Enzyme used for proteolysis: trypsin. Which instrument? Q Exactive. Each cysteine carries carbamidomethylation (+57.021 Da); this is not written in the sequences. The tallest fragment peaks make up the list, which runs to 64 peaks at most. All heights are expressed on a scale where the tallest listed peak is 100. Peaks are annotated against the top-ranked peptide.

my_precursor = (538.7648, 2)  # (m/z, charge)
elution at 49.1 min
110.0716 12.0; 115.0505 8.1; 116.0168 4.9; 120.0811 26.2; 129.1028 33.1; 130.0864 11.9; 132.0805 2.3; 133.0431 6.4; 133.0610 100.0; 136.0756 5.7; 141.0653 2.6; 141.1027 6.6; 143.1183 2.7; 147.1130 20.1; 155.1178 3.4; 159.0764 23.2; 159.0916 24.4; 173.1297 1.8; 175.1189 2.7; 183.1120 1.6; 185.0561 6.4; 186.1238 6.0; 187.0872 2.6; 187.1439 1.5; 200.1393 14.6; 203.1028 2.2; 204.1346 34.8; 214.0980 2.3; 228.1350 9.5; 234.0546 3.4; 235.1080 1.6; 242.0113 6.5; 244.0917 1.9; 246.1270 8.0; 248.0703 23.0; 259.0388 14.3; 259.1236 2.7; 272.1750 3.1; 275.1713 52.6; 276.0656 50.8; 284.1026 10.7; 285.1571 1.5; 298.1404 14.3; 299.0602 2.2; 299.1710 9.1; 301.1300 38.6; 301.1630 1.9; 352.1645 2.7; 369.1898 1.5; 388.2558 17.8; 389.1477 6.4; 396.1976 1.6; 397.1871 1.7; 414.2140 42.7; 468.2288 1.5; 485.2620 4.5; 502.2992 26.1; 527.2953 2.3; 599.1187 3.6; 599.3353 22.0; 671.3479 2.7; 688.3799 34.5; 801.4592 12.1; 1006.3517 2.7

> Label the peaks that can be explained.
129.1028 = y1-H2O | 130.0864 = y1-NH3 | 133.0431 = C(cam) immonium | 147.1130 = y1 | 159.0916 = W immonium | 186.1238 = y2-H2O | 204.1346 = y2 | 248.0703 = a2 | 275.1713 = y3 | 276.0656 = b2 | 299.1710 = int. NIA | 388.2558 = y4 | 389.1477 = b3 | 414.2140 = int. LWN | 502.2992 = y5 | 527.2953 = int. LWNI | 671.3479 = y6-NH3 | 688.3799 = y6 | 801.4592 = y7

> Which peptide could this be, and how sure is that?
- DCLWNIAGK, 0.99

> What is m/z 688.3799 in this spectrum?
It is y6 at m/z 688.3799: the last 6 residues (WNIAGK), charge 1+.

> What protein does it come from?
Treponemal membrane protein (TPE_0312, S5ZXV9, Treponema pedis), residues 181 to 189.